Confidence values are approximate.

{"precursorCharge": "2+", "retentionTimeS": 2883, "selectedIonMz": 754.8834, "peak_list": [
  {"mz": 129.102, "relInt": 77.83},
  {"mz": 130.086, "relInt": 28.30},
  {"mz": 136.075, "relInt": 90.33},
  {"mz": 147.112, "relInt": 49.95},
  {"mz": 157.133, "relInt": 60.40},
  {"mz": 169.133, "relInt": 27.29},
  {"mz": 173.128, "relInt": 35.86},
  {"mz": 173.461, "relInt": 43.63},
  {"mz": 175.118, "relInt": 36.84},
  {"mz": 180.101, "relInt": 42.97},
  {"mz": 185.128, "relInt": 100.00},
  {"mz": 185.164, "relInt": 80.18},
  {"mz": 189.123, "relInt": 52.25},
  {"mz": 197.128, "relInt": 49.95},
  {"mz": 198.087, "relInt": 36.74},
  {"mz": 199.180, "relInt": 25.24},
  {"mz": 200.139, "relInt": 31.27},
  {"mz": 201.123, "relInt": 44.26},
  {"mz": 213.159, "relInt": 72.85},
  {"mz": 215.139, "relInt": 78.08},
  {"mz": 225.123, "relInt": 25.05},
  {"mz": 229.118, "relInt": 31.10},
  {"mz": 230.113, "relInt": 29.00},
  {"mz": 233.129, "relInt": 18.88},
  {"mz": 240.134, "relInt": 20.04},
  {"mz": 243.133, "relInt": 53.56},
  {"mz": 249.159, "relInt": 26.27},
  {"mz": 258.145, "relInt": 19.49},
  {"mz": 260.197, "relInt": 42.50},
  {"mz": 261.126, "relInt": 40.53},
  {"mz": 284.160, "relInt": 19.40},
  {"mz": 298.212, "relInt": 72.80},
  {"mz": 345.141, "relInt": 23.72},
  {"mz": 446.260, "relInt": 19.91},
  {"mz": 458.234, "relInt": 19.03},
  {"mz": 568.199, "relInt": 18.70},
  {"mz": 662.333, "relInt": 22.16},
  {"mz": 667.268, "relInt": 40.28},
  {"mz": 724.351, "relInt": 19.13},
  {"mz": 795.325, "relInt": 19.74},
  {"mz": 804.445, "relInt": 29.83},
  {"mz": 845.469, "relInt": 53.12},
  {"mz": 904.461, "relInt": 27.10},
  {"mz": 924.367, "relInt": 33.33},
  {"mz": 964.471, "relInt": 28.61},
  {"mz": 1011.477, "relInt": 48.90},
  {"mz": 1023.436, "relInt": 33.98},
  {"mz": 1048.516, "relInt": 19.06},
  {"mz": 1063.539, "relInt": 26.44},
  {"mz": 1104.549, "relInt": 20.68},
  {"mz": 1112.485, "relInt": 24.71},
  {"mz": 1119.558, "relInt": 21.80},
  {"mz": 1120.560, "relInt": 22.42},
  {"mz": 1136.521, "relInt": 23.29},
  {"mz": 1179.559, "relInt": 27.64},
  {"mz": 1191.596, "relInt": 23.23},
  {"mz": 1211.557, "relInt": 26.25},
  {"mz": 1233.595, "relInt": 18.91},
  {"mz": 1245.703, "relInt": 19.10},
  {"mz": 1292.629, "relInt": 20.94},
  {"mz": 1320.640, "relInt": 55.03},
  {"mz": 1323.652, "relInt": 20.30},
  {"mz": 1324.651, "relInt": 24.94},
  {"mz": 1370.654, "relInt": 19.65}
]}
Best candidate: LAIVGDEHEVGAELG 0.70; else LALVGDEHEVGAELG 0.25
The sequence fits with Ile and with Leu.
Observed mass: 1507.752 Da
Peak labels, assuming the first: a2 at 157.133; b2 at 185.128; y2 at 189.123; b3 at 298.212; b9 at 964.471; b10 at 1063.539; y11 at 1112.485; b11 at 1120.560; b12 at 1191.596; y12 at 1211.557; b13 at 1320.640

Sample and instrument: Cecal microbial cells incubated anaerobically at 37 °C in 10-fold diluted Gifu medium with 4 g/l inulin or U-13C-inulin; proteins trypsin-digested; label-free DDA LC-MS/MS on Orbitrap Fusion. The enzyme used for digestion was trypsin. The instrument in this experiment was Orbitrap Fusion; ions were fragmented by HCD.